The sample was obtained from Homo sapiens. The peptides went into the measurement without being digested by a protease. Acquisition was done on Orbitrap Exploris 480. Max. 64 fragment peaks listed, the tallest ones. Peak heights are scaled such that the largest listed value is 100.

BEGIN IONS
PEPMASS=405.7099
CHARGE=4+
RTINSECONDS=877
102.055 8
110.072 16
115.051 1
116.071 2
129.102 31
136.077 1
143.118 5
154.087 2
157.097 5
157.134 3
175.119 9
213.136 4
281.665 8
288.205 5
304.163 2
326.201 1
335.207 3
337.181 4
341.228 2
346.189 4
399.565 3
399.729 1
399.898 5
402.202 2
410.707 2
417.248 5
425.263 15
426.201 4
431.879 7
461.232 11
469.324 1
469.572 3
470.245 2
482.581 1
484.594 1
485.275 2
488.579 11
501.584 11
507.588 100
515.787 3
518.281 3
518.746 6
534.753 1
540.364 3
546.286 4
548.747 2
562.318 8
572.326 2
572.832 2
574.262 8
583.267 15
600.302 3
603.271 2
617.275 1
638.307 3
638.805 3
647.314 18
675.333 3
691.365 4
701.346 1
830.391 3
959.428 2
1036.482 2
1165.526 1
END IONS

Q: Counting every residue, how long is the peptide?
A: The peptide is 14 residues long.

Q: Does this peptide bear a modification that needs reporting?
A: None.

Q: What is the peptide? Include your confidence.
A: VGGIKEDTEEHHLR
Probability: 99%

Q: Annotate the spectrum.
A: 102.055: immonium E | 110.072: immonium H | 115.051: internal GG | 129.102: a2 | 157.097: b2 | 175.119: y1 | 213.136: y3^2+ | 281.665: y4^2+ | 288.205: y2 | 337.181: y5-H2O^2+ | 346.189: y5^2+ | 410.707: y6^2+ | 425.263: y3 | 431.879: y10^3+ | 461.232: y7^2+ | 469.572: y11^3+ | 488.579: y12^3+ | 507.588: y13^3+ | 518.746: y8^2+ | 562.318: y4 | 574.262: y9-H2O^2+ | 583.267: y9^2+ | 638.307: y10-H2O^2+ | 638.805: y10-NH3^2+ | 647.314: y10^2+ | 691.365: y5 | 1036.482: y8 | 1165.526: y9

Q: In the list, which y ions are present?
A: y1, y2, y3, y4, y5, y6, y7, y8, y9, y10, y11, y12 and y13.

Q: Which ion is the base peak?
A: That's y13^3+ at m/z 507.588, in other words the last 13 residues (GGIKEDTEEHHLR), charge 3+.

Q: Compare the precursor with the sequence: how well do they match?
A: We calculate m/z 405.7089, so the error is +2.6 ppm.